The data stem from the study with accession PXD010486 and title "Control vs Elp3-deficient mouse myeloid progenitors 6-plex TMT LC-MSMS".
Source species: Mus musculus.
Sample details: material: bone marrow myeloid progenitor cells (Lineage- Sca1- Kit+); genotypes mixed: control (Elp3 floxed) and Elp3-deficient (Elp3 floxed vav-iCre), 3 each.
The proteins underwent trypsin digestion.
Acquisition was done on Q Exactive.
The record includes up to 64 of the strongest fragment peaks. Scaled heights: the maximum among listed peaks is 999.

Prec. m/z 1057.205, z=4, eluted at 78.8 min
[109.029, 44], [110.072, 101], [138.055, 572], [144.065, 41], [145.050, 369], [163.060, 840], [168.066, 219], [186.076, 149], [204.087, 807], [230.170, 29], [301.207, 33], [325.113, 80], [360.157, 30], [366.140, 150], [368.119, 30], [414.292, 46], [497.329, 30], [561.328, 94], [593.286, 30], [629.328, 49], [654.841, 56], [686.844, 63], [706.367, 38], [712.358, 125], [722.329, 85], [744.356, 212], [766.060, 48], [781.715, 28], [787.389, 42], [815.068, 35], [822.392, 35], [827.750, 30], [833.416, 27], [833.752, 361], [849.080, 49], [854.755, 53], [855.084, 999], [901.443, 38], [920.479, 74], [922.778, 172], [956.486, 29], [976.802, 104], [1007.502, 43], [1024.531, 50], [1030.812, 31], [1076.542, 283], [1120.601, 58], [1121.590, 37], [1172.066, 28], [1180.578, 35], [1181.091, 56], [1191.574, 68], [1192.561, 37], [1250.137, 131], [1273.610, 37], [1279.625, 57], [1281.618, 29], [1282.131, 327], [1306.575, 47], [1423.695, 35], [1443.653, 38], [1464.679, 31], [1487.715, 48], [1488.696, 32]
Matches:
1) [TMT6plex]-ALM[Oxidation]PFDSLHDDPC[Carbamidomethyl]LLTN[Glycan:HexNAc2Hex9]R isolated at M+1 | 0.90
PTMs: a TMT 6/10/11-plex tag on the N-terminus, oxidation on M3, carbamidomethylation on C13 and an N-glycan of composition HexNAc2Hex9 on N17; Theoretical neutral mass: 4223.7845 Da; Share of listed intensity explained: 58%; Backbone bonds with an ion: 9 of 17; Observed mass: 4224.791 Da (M+1 peak); Order taken from the database: P4-D6, P12-R18
Marked peaks: imm(H) 110.072 | HexNAc fragment 138.055 | HexNAc fragment 144.065 | HexNAc-2H2O 168.066 | HexNAc-H2O 186.076 | HexNAc 204.087 | intact tag 230.170 | b1 301.207 | int PFD 360.157 | HexHexNAc 366.140 | int HDD 368.119 | b2 414.292 | b3-CH4SO 497.329 | b3 561.328 | b9^2 629.328 | b10^2 686.844 | b11^2 744.356 | Y0^3 787.389 | Y1^3 855.084 | b6 920.479 | Y2^3 922.778 | Y3^3 976.802 | b7 1007.502 | Y4^3 1030.812 | b8 1120.601 | Y0^2 1180.578 | Y1^2 1282.131 | Y3^2 1464.679 | b11 1487.715